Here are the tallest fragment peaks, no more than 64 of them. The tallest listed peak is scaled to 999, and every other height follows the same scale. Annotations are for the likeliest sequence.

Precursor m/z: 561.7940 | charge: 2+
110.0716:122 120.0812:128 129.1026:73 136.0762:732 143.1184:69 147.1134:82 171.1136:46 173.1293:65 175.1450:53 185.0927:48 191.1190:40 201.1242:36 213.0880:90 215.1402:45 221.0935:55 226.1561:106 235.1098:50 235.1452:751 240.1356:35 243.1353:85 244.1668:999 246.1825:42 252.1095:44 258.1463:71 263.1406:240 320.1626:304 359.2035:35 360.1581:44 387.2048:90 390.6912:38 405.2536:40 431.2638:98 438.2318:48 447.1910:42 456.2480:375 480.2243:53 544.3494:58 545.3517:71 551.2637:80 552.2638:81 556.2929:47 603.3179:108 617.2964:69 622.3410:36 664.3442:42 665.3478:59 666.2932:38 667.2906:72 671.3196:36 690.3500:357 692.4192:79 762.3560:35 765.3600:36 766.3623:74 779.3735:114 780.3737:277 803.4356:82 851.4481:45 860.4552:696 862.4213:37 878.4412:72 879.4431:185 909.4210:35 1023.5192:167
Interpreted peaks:
120.0812,immonium F
129.1026,y1-H2O
136.0762,immonium Y
143.1184,internal GI-CO
147.1134,y1
171.1136,internal GI
173.1293,internal IS-CO
185.0927,internal PD-CO
201.1242,internal IS
213.0880,internal PD
221.0935,internal YG
226.1561,y2-H2O
235.1098,internal SF
235.1452,a2
240.1356,internal GIS-H2O
244.1668,y2
258.1463,internal GIS
263.1406,b2
320.1626,b3
360.1581,internal FPD
447.1910,internal SFPD
456.2480,y4
603.3179,y5
690.3500,y6
803.4356,y7
860.4552,y8
1023.5192,y9
Matches: {"VYGISFPDPK": "very strong"}
Modifications: none; Monoisotopic mass: 1121.5757 Da; Share of listed intensity explained: 70%; Bond coverage: 8 of 9; Taxon: Drosophila melanogaster; Measured neutral mass: 1121.573 Da

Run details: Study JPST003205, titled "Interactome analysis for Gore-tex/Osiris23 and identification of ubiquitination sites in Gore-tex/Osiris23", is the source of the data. This one is from Drosophila melanogaster. Experimental condition: strain: Schneider 2 (S2) cells; material: cultured cells; medium: Sf-900II serum-free medium. Protease for the digest: trypsin.